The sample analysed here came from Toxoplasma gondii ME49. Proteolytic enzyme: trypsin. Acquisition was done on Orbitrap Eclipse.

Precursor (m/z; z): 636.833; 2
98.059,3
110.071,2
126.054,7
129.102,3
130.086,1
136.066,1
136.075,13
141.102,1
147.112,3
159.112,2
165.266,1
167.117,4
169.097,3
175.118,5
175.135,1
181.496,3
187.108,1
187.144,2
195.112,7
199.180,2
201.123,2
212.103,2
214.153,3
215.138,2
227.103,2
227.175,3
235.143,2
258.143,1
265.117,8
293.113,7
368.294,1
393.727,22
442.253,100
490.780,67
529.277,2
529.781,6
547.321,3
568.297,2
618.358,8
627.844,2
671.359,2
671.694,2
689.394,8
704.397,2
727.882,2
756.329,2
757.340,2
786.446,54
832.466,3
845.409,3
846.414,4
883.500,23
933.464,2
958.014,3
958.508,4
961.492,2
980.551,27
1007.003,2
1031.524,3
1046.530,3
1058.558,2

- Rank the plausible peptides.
  YEPPPAASTALR
Estimated confidence: 0.99

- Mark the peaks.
  m/z 136.075: immonium Y
m/z 141.102: int(PA-CO)
m/z 167.117: int(PP-CO)
m/z 169.097: int(PA)
m/z 175.118: y1
m/z 195.112: int(PP)
m/z 227.103: int(EP)
m/z 265.117: a2
m/z 293.113: b2
m/z 393.727: y8^2
m/z 442.253: y9^2
m/z 490.780: y10^2
m/z 547.321: y5
m/z 618.358: y6
m/z 689.394: y7
m/z 786.446: y8
m/z 883.500: y9
m/z 980.551: y10

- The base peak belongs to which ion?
  m/z: 442.253 | Ion: y9^2 | Description: the last 9 residues (PPAASTALR), charge 2+

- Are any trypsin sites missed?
  There are none.